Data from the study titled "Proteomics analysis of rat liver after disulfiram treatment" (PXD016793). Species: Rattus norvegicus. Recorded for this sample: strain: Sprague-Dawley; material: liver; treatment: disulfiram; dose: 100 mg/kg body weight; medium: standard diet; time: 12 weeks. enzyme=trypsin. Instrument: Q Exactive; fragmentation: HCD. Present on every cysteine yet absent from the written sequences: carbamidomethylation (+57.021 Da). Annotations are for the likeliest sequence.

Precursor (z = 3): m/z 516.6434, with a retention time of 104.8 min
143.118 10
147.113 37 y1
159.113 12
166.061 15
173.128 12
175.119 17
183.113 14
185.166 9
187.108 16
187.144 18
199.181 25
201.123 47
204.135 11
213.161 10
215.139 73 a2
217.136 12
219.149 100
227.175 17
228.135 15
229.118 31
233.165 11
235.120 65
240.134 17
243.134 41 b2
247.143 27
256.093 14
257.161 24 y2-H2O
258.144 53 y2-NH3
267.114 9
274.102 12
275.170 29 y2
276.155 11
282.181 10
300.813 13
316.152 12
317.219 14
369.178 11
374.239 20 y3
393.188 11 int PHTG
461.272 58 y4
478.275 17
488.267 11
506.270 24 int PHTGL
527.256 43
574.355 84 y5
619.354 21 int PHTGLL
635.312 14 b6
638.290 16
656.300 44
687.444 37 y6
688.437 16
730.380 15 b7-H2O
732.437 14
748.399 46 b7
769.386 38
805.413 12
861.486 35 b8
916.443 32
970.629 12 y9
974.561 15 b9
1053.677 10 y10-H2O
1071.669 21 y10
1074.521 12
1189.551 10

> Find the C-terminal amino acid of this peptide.
Residue: lysine (K).

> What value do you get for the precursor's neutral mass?
1546.908 Da. Working: subtract the proton mass 1.00728 from the m/z, then multiply by 3.

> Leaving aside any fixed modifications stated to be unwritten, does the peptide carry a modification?
Nope.

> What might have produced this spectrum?
IEPHTGLLLLSVQK
Assignment confidence: near certain, 99%
Probable co-eluting peptide: FVLDSAFLEGGHEK [z=3] - 247.14 -> b2, 276.16 -> y2, 527.26 -> y5, 656.30 -> y6, 769.39 -> y7, 1074.52 -> y10, 1189.55 -> y11